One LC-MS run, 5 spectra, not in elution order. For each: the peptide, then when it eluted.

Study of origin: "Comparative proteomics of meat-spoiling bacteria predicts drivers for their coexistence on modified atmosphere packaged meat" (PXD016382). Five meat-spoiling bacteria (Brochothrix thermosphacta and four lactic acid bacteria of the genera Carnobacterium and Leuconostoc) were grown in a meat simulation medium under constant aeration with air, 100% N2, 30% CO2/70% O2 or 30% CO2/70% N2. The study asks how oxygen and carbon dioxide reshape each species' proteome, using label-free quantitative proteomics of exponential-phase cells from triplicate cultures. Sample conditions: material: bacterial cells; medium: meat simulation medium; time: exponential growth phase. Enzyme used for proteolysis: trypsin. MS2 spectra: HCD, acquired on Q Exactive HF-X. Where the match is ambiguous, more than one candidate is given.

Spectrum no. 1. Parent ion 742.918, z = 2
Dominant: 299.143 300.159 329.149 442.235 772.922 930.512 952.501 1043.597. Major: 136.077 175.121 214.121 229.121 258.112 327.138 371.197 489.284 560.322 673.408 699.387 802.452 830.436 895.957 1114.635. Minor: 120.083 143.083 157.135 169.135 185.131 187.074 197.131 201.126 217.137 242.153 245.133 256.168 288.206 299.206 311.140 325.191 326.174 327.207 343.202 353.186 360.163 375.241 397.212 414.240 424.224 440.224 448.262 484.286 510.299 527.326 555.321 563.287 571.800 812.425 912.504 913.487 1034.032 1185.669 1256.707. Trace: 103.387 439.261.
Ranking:
  LN[Deamidated]AAAIQEIANSLR [0.98]
Peak identities: 175.121 (y1); 288.206 (y2); 375.241 (y3); 489.284 (y4); 560.322 (y5); 673.408 (y6); 802.452 (y7); 930.512 (y8); 1043.597 (y9); 1114.635 (y10); 1185.669 (y11); 1256.707 (y12); 229.121 (b2); 300.159 (b3); 371.197 (b4); 442.235 (b5); 555.321 (b6); 812.425 (b8); 912.504 (y8-H2O); 913.487 (y8-NH3); 353.186 (b4-H2O); 424.224 (b5-H2O); 201.126 (a2); 343.202 (a4); 414.240 (a5); 527.326 (a6); 143.083 (internal AA); 157.135 (internal AI-CO); 185.131 (internal AI); 187.074 (internal N[Deamidated]A); 214.121 (internal AAA); 242.153 (internal IQ); 256.168 (internal AAI); 258.112 (internal QE); 327.207 (internal AAAI); 329.149 (internal N[Deamidated]AAA); 484.286 (internal IQEI)
Recorded at 60.3 min

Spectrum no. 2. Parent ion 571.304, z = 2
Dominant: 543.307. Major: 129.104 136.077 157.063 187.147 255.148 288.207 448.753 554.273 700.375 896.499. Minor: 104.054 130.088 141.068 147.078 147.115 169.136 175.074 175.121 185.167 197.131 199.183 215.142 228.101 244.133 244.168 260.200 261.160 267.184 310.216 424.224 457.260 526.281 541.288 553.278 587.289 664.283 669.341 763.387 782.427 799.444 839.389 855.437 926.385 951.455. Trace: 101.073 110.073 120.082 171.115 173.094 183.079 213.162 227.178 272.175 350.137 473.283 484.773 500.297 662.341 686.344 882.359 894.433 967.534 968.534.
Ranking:
  SSAPVLYYNK [0.99]
Peak identities: 147.115 (y1); 261.160 (y2); 424.224 (y3); 587.289 (y4); 700.375 (y5); 799.444 (y6); 896.499 (y7); 448.753 (y7++); 967.534 (y8); 175.074 (b2); 129.104 (y1-H2O); 130.088 (y1-NH3); 244.133 (y2-NH3); 157.063 (b2-H2O); 228.101 (b3-H2O); 147.078 (a2); 310.216 (internal PVL); 473.283 (internal PVLY); 136.077 (imm(Y)); 968.534 (y8 M+1)
Recorded at 38.3 min

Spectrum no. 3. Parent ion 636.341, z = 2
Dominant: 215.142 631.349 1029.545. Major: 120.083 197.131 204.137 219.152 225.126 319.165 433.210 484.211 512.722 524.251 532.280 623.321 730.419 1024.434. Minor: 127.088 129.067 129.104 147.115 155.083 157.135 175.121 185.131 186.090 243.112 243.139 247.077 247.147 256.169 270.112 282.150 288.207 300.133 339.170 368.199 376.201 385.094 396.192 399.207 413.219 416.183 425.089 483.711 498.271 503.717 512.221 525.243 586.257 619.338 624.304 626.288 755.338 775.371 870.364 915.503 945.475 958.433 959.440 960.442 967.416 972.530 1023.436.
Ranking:
  EIGGGQVVVNN[Deamidated]GK [0.99]
Peak identities: 147.115 (y1); 204.137 (y2); 319.165 (y3); 433.210 (y4); 532.280 (y5); 631.349 (y6); 730.419 (y7); 915.503 (y9); 972.530 (y10); 1029.545 (y11); 243.139 (b2); 129.104 (y1-H2O); 416.183 (y4-NH3); 225.126 (b2-H2O); 282.150 (b3-H2O); 339.170 (b4-H2O); 396.192 (b5-H2O); 524.251 (b6-H2O); 525.243 (b6-NH3); 623.321 (b7-H2O); 624.304 (b7-NH3); 215.142 (a2); 186.090 (internal GQ); 243.112 (internal GGQ); 300.133 (internal GGGQ)
Recorded at 32.7 min

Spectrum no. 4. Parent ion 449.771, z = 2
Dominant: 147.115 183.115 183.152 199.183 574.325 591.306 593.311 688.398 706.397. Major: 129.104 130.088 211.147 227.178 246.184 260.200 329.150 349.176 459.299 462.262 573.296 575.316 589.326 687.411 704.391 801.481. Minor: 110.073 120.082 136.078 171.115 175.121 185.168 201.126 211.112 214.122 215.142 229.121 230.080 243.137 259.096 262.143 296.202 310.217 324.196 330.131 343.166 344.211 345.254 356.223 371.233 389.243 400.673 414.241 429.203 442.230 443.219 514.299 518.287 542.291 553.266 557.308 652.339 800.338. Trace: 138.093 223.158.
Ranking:
  PIVAEELK [0.99]
Peak identities: 147.115 (y1); 260.200 (y2); 389.243 (y3); 518.287 (y4); 589.326 (y5); 688.398 (y6); 801.481 (y7); 211.147 (b2); 310.217 (b3); 129.104 (y1-H2O); 130.088 (y1-NH3); 371.233 (y3-H2O); 183.152 (a2); 330.131 (internal AEE); 429.203 (internal VAEE); 443.219 (internal AEEL)
Recorded at 38.6 min

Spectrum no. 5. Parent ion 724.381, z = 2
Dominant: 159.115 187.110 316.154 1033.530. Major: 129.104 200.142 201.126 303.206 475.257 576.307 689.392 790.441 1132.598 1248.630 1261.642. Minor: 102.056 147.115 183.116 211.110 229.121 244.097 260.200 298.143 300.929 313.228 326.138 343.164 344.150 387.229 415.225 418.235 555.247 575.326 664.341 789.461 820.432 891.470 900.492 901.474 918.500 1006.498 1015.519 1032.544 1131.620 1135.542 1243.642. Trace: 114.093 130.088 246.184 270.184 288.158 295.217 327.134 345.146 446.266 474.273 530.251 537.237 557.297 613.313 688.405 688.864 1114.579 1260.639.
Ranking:
  SVEVDQTLTGN[Deamidated]GVK [0.99]
Peak identities: 147.115 (y1); 246.184 (y2); 303.206 (y3); 418.235 (y4); 475.257 (y5); 576.307 (y6); 689.392 (y7); 790.441 (y8); 918.500 (y9); 1033.530 (y10); 1132.598 (y11); 1261.642 (y12); 187.110 (b2); 316.154 (b3); 415.225 (b4); 530.251 (b5); 129.104 (y1-H2O); 130.088 (y1-NH3); 900.492 (y9-H2O); 901.474 (y9-NH3); 1015.519 (y10-H2O); 1114.579 (y11-H2O); 1243.642 (y12-H2O); 298.143 (b3-H2O); 159.115 (a2); 288.158 (a3); 387.229 (a4); 201.126 (internal VE-CO); 211.110 (internal VE-H2O); 229.121 (internal VE); 244.097 (internal DQ); 326.138 (internal EVD-H2O); 327.134 (internal DQT-H2O); 343.164 (internal VDQ); 344.150 (internal EVD); 345.146 (internal DQT); 102.056 (imm(E))
Recorded at 39.8 min